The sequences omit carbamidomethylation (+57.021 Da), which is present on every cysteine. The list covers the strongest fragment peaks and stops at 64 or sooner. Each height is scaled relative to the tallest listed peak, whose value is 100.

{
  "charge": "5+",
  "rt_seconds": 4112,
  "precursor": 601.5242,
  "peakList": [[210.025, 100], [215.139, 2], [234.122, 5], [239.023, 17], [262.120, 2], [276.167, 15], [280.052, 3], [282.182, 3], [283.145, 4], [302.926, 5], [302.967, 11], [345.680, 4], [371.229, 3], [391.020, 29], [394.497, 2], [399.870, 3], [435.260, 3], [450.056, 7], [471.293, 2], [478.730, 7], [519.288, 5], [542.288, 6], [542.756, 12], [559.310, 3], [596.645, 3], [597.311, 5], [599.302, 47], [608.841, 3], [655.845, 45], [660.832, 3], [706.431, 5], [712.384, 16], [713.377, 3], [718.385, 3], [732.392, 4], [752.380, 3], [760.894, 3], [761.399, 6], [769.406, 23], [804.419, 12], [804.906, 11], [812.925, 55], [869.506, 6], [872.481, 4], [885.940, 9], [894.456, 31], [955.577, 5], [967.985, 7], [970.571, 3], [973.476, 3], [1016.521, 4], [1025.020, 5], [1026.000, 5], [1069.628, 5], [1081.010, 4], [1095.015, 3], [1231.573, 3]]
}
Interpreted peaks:
internal LT	215.14
internal NF-CO	234.12
internal NF	262.12
y_2	276.17
b_3-H2O	282.18
y_5^2	345.68
b_4	371.23
y_9^3	399.87
y_7^2	478.73
y_13^3	542.29
y_8^2	542.76
y_14^3	596.65
y_9^2	599.30
b_11^2	608.84
y_10^2	655.85
y_11^2	712.38
y_12-NH3^2	760.89
y_12^2	769.41
y_13-NH3^2	804.42
y_13^2	812.93
y_14-NH3^2	885.94
y_14^2	894.46
b_9	955.58
y_15^2	967.99
y_16^2	1025.02
b_10	1069.63
y_17-NH3^2	1081.01
First choice: VTVAKLTLENFYSNLILQHEERETR - 0.99
Mods: none
Chemical formula: C133H215N37O42
Theoretical neutral mass: 3002.5825 Da
Precursor error: +0.7 ppm
Explained intensity: 56%
Bond coverage: 13 of 24
Protein: Serine/threonine-protein kinase 38-like (STK38L, Q9Y2H1)
Position in protein: 21-45
Taxon: Homo sapiens
Precursor neutral mass: 3002.585 Da
Order not fixed by the main ion series: V1-A4, K5-E9, H19-E20, E21-E23, T24-R25

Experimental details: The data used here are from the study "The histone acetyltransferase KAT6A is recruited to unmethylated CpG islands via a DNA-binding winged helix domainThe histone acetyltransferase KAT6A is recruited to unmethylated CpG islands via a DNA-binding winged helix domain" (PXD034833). Taxon: Homo sapiens. The sample: strain: HEK293; material: cells; extract: FLAG immunoprecipitation. Proteins were subjected to digestion with trypsin. Mass spectrometer Q Exactive HF, fragmentation HCD.